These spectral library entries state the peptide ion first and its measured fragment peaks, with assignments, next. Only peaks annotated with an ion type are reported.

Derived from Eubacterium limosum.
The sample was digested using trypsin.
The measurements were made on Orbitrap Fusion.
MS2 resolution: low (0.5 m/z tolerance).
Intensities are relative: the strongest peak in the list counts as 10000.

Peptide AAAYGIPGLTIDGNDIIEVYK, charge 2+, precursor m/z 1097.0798
1646.75 = 10000 y15+, 1647.73 = 7578 y15+ M+1, 824.15 = 2505 y15++, 547.26 = 2335 b6+,
1062.05 = 2122 y20++, 1379.68 = 1639 y12+, 1050.55 = 1185 y9+, 1165.58 = 1127 y10+,
1380.67 = 1055 y12+ M+1, 990.91 = 831 y18++, 1278.54 = 778 y11+, 519.27 = 712 a6+,
814.42 = 678 b9+, 1279.56 = 646 y11+ M+1, 1051.75 = 632 y9+ M+1, 548.31 = 572 b6+ M+1,
1655.84 = 497 b17+, 1166.62 = 463 y10+ M+1, 1656.80 = 441 b17+ M+1, 909.09 = 434 y17++,
1492.69 = 415 y13+, 915.46 = 390 b10+, 1143.66 = 387 b12+, 529.29 = 351 b6-H2O+,
434.14 = 336 b5+, 786.42 = 280 a9+
Probability: 99%

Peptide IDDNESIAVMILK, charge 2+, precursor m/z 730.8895
674.40 = 10000 y6+, 504.32 = 8960 y4+, 874.53 = 7212 y8+, 722.13 = 5908 prec-H2O++,
787.39 = 4370 y7+, 875.52 = 3984 y8+ M+1, 675.36 = 3831 y6+ M+1, 587.27 = 3069 b5+,
722.84 = 3025 prec-NH3++, 957.41 = 2998 b9+, 603.37 = 2651 y5+, 505.35 = 2406 y4+ M+1,
940.36 = 2374 b9-NH3+, 373.26 = 2189 y3+, 770.32 = 2106 b7-NH3+, 1232.59 = 2006 y11+,
788.42 = 1733 y7+ M+1, 1233.56 = 1550 y11+ M+1, 1201.51 = 1451 b11+, 260.15 = 1361 y2+,
1003.47 = 1299 y9+, 958.42 = 1237 b9+ M+1, 570.15 = 1223 b5-NH3+, 939.41 = 1222 b9-H2O+,
656.17 = 1164 b6-H2O+, 1088.44 = 1161 b10+, 941.41 = 1107 b9-NH3+ M+1, 604.34 = 1080 y5+ M+1,
841.36 = 1070 b8-NH3+, 1202.45 = 1055 b11+ M+1, 1071.41 = 902 b10-NH3+, 769.24 = 901 b7-H2O+,
1314.66 = 895 b12+, 1004.57 = 840 y9+ M+1, 1117.68 = 823 y10+, 588.21 = 786 b5+ M+1,
1348.64 = 734 y12+ M+1, 1183.55 = 704 b11-H2O+, 1347.71 = 692 y12+, 858.46 = 668 b8+,
616.96 = 654 y11++, 1070.40 = 623 b10-H2O+, 771.36 = 622 b7-NH3+ M+1, 1118.55 = 602 y10+ M+1,
458.18 = 569 b4+, 1089.43 = 566 b10+ M+1, 1315.67 = 527 b12+ M+1, 569.19 = 517 b5-H2O+
Probability: 99%

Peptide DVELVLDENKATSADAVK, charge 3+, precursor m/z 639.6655
604.58 = 10000 b11-H2O++, 633.91 = 3535 prec-H2O+++, 852.21 = 1554 y16++, 681.61 = 1216 y13++,
613.92 = 920 b11++, 843.16 = 865 y16-H2O++, 556.33 = 681 b5+, 691.38 = 627 y7+,
787.61 = 594 y15++, 578.45 = 547 b10++, 731.04 = 510 y14++, 590.32 = 496 y6+,
457.24 = 342 b4+, 762.40 = 325 y8+, 692.37 = 271 y7+ M+1, 669.35 = 262 b6+,
215.16 = 238 b2+, 784.52 = 228 b7+, 503.22 = 226 y5+, 557.29 = 224 b5+ M+1,
344.12 = 203 b3+, 591.35 = 194 y6+ M+1
Probability: 99%

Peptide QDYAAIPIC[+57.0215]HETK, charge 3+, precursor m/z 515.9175
510.12 = 10000 prec-H2O+++, 442.93 = 4309 y7++, 499.47 = 1521 y8++, 535.07 = 1450 y9++,
570.49 = 704 y10++, 532.26 = 573 b5-NH3+, 461.24 = 550 b4-NH3+, 652.11 = 486 y11++,
644.35 = 375 b6-H2O+, 662.48 = 252 b6+, 462.14 = 226 b4-NH3+ M+1, 884.62 = 207 y7+,
663.41 = 116 b6+ M+1
Probability: 99%

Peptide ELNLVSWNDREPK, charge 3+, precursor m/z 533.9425
565.98 = 10000 y9++, 516.26 = 6782 y8++, 551.29 = 2556 b5-H2O+, 452.24 = 2435 b4-H2O+,
552.38 = 1042 b5-H2O+ M+1, 679.57 = 1027 y11++, 453.32 = 909 b4-H2O+ M+1, 339.24 = 856 b3-H2O+,
472.79 = 653 y7++, 622.31 = 489 y10++, 511.34 = 486 y4-H2O+, 379.88 = 378 y6++,
512.27 = 101 y4-H2O+ M+1
Probability: 99%

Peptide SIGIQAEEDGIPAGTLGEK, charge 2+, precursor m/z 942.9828
772.40 = 10000 y8+, 1113.48 = 3005 b11+, 1095.45 = 2598 b11-H2O+, 773.38 = 2593 y8+ M+1,
1039.54 = 1166 y11-H2O+, 1386.61 = 1046 y14+, 934.05 = 972 prec-H2O++, 1114.44 = 939 b11+ M+1,
982.40 = 750 b10-H2O+, 1186.52 = 707 y12+, 1315.56 = 565 y13+, 1057.51 = 543 y11+,
885.47 = 384 y9+, 1387.62 = 377 y14+ M+1, 1187.55 = 370 y12+ M+1, 604.36 = 346 y6+,
1085.50 = 339 a11+, 1040.62 = 321 y11-H2O+ M+1, 1316.64 = 309 y13+ M+1, 1058.53 = 276 y11+ M+1,
1281.54 = 264 b13+, 1514.71 = 233 y15+, 810.27 = 222 b8-H2O+, 1552.65 = 216 b16+,
333.25 = 214 y3+, 681.38 = 186 b7-H2O+
Probability: 99%